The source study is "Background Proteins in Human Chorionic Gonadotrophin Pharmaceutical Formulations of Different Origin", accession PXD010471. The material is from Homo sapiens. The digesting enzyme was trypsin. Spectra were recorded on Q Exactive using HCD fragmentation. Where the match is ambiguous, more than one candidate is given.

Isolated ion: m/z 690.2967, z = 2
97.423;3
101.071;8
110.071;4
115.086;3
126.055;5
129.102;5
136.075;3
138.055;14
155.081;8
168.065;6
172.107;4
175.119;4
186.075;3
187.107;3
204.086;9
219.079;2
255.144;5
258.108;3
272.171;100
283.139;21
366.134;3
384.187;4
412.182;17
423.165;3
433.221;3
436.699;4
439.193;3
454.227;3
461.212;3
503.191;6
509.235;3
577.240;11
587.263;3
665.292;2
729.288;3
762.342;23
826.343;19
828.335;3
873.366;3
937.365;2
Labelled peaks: 366.13: y3 +M[Oxidation]AE, 503.19: y4 +H, 729.29: y6 +PE, 826.34: y7 +P, 439.19: y4-CH4SO, 665.29: y6-CH4SO, 762.34: y7-CH4SO, 937.37: y8-H2O, 115.09: a2, 101.07: immonium Q, 110.07: immonium H
Assignment: AAPGQEPPEHM[Oxidation]AE
Confidence: fair